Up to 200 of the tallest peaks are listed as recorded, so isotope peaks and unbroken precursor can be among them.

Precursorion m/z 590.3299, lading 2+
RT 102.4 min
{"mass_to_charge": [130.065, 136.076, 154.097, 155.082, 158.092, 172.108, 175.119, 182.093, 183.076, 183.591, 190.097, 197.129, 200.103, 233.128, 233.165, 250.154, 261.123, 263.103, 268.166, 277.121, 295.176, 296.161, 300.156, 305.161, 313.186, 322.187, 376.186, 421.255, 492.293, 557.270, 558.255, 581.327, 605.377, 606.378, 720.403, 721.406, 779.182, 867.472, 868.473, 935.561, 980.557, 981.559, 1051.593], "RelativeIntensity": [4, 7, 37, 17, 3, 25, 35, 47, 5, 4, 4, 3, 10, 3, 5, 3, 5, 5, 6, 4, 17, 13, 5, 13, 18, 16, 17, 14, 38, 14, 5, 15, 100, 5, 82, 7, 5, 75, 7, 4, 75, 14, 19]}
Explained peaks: 175.119 = y(1) +R, 322.187 = y(2) +F, 421.255 = y(3) +V, 492.293 = y(4) +A, 605.377 = y(5) +L, 720.403 = y(6) +D, 867.472 = y(7) +F, 980.557 = y(8) +L, 1051.593 = y(9) +A, 200.103 = b(2) +QA, 313.186 = b(3) +L, 158.092 = y(1)-17, 305.161 = y(2)-17, 182.093 = b(2)-18, 183.076 = b(2)-17, 295.176 = b(3)-18, 296.161 = b(3)-17, 557.270 = b(5)-18, 558.255 = b(5)-17, 172.108 = a(2), 581.327 = p-18^2, 263.103 = int. FD, 300.156 = int. DLA, 376.186 = int. LFD, 606.378 = y(5) 13C, 721.406 = y(6) 13C, 868.473 = y(7) 13C, 981.559 = y(8) 13C
Proposed sequence: QALFDLAVFR (confidence 99%)
PTMs: none; Elemental formula: C56H86N14O14; Monoisotopic mass: 1178.6448 Da; Precursor mass error: +0.4 ppm; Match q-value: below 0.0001; From protein: Thymus-specific serine protease (KK1_041923, A0A151R2X8)

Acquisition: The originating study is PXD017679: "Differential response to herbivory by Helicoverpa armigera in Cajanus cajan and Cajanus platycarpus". The sample material stems from Cajanus cajan. Sample conditions: material: leaf. Digestion protease: trypsin. Data were collected on Q Exactive HF.